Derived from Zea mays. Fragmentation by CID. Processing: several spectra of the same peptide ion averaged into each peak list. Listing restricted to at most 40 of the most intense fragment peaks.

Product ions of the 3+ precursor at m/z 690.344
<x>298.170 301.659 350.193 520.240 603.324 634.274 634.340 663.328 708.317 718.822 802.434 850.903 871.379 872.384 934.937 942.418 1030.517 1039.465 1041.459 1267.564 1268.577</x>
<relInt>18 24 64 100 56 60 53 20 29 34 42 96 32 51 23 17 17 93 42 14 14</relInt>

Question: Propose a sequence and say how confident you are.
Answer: SLPAPPAPAPMPAYEQEFR
Est. probability: 0.99

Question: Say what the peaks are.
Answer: 708.317 = y5 | 871.379 = y6 | 942.418 = y7 | 1039.465 = y8 | 520.240 = y8(2+) | 1267.564 = y10 | 634.274 = y10(2+) | 850.903 = y15(2+) | 934.937 = y17(2+) | 298.170 = b3 | 634.340 = b7 | 802.434 = b9 | 1030.517 = b11 | 1268.577 = y10 M+1

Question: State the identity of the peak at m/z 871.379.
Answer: m/z 871.379 is assigned as y6, that is, the last 6 residues (YEQEFR), charge 1+.